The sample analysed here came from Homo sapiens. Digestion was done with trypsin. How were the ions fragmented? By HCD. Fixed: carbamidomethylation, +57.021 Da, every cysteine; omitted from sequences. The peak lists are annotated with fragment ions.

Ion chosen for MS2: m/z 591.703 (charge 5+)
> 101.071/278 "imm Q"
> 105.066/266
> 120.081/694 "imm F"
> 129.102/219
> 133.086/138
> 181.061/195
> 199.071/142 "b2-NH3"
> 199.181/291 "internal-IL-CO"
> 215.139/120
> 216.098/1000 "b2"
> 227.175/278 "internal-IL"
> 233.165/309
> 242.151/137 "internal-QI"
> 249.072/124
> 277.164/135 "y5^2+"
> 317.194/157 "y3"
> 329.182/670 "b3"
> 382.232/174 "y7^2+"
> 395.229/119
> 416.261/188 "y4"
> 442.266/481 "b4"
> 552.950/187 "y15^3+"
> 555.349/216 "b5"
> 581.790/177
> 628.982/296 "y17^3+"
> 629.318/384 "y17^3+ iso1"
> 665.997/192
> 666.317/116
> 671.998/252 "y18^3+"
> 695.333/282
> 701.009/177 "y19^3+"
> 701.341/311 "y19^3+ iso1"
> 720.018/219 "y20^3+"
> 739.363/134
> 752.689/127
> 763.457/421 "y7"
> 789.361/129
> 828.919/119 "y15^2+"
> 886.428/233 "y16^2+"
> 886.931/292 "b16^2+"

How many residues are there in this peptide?
Number of residues: 27.

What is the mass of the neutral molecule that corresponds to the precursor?
A neutral mass of 2953.479 Da follows from (m/z − 1.00728) × 5.

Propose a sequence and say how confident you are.
SQILIQNGSEIDCADKFGNTPLHVAAR [99%]

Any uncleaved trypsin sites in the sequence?
The chain stayed uncut after K16, which makes 1.

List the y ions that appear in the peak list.
y3, y4, y5, y7, y15, y16, y17, y18, y19 and y20.